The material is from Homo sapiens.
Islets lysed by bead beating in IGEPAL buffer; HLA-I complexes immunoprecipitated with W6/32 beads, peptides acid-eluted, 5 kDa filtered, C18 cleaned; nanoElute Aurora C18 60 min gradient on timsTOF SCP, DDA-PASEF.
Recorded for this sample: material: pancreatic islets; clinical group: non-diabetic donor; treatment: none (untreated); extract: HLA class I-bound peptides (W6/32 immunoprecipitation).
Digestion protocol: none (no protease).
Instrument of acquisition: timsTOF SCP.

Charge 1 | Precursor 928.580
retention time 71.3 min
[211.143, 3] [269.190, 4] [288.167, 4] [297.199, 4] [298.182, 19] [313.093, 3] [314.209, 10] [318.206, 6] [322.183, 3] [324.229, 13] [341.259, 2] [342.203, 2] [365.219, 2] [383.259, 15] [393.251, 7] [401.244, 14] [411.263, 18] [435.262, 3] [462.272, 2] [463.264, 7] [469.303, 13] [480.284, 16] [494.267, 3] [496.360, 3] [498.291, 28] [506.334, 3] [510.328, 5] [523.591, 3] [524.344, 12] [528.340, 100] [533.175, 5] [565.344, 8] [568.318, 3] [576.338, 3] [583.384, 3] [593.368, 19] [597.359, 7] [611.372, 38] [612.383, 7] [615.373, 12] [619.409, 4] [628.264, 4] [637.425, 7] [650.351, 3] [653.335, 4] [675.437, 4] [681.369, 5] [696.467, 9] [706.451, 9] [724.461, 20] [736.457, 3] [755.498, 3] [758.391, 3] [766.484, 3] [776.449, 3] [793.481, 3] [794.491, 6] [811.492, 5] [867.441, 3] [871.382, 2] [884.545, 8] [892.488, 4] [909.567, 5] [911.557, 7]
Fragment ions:
211.143 → PL internal
298.182 → LSP internal
314.209 → b3
318.206 → y3
324.229 → PLL internal
401.244 → b4
411.263 → LLSP internal
480.284 → b5-H2O
498.291 → b5
510.328 → y5-H2O
528.340 → y5
583.384 → a6
593.368 → b6-H2O
597.359 → y6-H2O
611.372 → b6
612.383 → b6 13C
615.373 → y6
696.467 → a7
706.451 → b7-H2O
724.461 → b7
793.481 → b8-H2O
811.492 → b8
911.557 → p-NH3
Peptide candidates:
* SLLSPLLSV (0.99)
Modifications: none
Monoisotopic mass: 927.5641 Da
Bond coverage: 6 of 8
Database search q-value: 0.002
From protein: Succinate dehydrogenase assembly factor 2, mitochondrial (SDHAF2, Q9NX18)
Species: Homo sapiens
Observed mass: 927.573 Da
Residues whose order the peaks leave open: S1-L3